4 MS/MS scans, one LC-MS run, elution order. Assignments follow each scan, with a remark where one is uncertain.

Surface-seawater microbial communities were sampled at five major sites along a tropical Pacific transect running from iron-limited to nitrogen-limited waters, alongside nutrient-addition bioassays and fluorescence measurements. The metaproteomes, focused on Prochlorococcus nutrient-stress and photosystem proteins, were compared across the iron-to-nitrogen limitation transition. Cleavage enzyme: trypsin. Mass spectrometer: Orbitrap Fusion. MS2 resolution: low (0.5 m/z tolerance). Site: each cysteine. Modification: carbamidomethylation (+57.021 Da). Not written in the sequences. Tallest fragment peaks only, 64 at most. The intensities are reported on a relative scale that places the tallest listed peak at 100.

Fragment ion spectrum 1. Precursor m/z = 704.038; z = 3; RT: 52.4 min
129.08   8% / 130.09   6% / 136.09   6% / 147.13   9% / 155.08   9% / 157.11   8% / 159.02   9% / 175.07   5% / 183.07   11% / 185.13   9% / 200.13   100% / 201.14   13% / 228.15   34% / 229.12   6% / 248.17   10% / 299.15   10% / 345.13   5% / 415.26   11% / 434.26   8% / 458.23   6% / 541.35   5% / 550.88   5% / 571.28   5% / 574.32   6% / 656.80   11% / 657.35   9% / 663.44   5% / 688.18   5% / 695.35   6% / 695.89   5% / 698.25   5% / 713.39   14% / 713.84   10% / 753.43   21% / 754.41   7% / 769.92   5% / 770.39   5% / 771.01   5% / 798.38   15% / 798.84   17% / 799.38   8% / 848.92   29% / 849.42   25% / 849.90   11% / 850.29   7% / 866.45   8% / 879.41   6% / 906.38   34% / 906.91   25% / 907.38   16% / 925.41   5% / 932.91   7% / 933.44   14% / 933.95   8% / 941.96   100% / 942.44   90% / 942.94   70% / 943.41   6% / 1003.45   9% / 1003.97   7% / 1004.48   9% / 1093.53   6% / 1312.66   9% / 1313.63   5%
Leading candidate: NIADTGILPDRGPN[Deamidated]QIWTK (likely); NIADTGILPDRGPNQ[Deamidated]IWTK (long shot)
What each peak is under the best match:
  200.13 a2+
  941.96 y17++
  906.38 y16++
  228.15 b2+
  848.92 y15++
  798.84 y14++
  713.39 y12++
  933.44 y17-NH3++ or y17-H2O++
  656.80 y11++
  248.17 y2+
  299.15 b3+
  159.02 immonium W
  1312.66 y11+
  147.13 y1+
  434.26 y3+
  129.08 y1-H2O+
  1313.63 y11+ iso1
  698.25 precursor-H2O+++
  769.92 y13++
  550.88 y9++

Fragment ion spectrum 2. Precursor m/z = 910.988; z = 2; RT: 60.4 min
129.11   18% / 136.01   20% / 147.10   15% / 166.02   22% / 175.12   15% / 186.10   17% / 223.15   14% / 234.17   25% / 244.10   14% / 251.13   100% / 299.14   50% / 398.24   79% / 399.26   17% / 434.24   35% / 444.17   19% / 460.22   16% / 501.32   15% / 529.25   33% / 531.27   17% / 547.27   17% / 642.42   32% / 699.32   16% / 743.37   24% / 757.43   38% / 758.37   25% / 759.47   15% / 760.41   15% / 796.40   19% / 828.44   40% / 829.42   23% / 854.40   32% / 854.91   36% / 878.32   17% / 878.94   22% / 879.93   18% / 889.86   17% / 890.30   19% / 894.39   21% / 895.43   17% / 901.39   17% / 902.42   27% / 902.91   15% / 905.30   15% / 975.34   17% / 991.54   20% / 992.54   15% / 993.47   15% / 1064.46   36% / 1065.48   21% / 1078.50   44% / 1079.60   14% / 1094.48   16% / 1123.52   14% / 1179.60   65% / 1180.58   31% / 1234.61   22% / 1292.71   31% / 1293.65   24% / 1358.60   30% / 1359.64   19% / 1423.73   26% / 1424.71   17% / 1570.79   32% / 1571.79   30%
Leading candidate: none found

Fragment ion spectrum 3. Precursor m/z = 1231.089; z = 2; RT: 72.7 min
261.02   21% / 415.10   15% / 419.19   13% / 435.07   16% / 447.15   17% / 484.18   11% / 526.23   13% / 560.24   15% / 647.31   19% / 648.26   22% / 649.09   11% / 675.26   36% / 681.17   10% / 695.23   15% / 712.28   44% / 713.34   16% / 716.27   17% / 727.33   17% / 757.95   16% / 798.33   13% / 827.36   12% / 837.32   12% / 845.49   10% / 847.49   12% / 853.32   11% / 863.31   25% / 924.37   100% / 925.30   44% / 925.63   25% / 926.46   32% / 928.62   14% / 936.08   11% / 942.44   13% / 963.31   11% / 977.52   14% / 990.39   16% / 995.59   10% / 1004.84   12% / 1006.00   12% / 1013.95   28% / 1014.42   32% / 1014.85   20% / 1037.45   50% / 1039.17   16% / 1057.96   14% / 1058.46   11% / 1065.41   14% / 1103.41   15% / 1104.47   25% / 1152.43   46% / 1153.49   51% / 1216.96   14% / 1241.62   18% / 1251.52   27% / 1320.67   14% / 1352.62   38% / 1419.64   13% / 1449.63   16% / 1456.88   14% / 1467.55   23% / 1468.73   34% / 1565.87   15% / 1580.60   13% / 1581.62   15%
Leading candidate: unassigned

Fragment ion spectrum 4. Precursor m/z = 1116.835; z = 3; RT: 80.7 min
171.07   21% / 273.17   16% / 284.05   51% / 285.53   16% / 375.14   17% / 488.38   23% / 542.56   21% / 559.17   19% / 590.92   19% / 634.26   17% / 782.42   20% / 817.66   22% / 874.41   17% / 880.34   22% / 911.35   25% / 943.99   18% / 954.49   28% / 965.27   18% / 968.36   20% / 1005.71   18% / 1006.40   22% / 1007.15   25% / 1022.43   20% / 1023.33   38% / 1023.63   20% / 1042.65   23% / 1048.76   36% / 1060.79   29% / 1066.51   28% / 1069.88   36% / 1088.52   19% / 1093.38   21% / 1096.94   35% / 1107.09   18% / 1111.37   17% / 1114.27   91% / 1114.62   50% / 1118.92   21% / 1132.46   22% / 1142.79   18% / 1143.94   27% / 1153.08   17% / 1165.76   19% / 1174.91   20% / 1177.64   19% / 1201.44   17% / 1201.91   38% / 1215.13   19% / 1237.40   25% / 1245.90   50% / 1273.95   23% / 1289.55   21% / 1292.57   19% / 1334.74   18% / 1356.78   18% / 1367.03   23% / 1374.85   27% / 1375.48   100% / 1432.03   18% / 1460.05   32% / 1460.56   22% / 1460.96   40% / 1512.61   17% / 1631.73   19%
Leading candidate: VAIFGLGDSSTYTENYCDAMEELHSYFTK (very likely)
Modified residues: only the fixed ones
Share of listed intensity explained: 19%
Order not fixed by the main ion series: V1-A2, G7-S10, T13-L23, H24-K29
What each peak is:
  284.05 b3+
  1201.91 y19++
  1048.76 b11+
  1069.88 y17++
  1460.05 y25++
  954.49 y15++ or y24+++
  1374.85 y23++
  488.38 b5+
  171.07 b2+
  782.42 y6+